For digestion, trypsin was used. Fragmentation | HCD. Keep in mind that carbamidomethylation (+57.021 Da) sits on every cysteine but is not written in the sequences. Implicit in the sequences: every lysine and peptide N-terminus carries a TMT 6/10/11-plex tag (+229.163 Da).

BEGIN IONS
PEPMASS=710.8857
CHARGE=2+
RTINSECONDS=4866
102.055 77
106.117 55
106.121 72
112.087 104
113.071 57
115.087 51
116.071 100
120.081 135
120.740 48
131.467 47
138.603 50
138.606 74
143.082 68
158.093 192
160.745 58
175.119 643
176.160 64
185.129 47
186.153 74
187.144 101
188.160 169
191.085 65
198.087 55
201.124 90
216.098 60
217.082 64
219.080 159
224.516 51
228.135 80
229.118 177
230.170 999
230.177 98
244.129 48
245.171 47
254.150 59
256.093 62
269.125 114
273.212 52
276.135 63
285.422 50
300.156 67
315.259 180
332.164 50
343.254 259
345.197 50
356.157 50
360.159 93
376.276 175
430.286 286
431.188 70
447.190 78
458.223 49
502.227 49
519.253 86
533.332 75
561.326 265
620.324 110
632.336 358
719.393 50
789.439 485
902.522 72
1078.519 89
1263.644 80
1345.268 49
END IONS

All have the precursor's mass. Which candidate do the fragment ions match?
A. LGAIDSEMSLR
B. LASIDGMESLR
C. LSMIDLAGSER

Answer: C

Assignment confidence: 99%
Peak identities: 230.17 (cleaved tag) | 175.12 (y1) | 789.44 (b5) | 632.34 (y6) | 430.29 (b2) | 561.33 (b3) | 343.25 (b1) | 158.09 (y1-NH3) | 315.26 (a1) | 112.09 (R-NH3 immonium) | 360.16 (int. MID) | 1078.52 (y10) | 519.25 (y5) | 447.19 (int. SMID) | 102.06 (E immonium) | 533.33 (a3) | 902.52 (b6) | 431.19 (y4-NH3) | 300.16 (int. DLA) | 216.10 (int. AGS) | 198.09 (int. AGS-H2O) | 332.16 (int. SMI) | 502.23 (y5-NH3)